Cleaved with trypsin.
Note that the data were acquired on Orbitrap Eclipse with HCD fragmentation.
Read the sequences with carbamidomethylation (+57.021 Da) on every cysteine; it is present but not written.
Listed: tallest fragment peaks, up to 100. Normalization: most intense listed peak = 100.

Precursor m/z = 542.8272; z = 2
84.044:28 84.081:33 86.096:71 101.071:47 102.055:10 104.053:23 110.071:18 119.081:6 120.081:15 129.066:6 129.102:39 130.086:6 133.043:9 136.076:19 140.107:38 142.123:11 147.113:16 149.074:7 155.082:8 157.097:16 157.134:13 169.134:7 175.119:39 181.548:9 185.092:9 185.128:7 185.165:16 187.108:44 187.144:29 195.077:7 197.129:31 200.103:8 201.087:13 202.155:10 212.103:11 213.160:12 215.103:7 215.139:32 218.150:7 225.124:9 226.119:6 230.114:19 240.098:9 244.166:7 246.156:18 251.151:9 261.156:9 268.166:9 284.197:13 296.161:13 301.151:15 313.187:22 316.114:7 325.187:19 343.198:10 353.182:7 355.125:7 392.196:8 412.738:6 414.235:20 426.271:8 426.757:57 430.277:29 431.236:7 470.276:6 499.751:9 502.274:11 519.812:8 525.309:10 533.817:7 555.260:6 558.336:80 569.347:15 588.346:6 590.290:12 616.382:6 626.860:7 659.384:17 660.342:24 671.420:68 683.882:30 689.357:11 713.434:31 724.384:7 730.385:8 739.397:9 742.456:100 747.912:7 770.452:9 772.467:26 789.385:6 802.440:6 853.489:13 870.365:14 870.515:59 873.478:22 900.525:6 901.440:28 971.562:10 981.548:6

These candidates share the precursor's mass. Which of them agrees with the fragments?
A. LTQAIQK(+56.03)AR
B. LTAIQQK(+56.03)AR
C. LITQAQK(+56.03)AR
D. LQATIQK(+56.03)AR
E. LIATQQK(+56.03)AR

Result: A, LTQAIQK(+56.03)AR. Compare the matched b and y ions: 11 for A, 7 for B, 5 for C, 9 for D and 5 for E.

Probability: 90%
Fragment annotation:
742.46	y6
558.34	y4
86.10	immonium L/I
671.42	y5
870.52	y7
101.07	immonium Q
175.12	y1
215.14	b2
197.13	b2-H2O
187.14	a2
430.28	y3
84.04	immonium Q-NH3
313.19	int. QAI
414.24	b4
325.19	b3-H2O
246.16	y2
301.15	int. TQA
853.49	y7-NH3
343.20	b3
971.56	y8
426.27	int. IQK(+56.03)
533.82	parent-H2O²⁺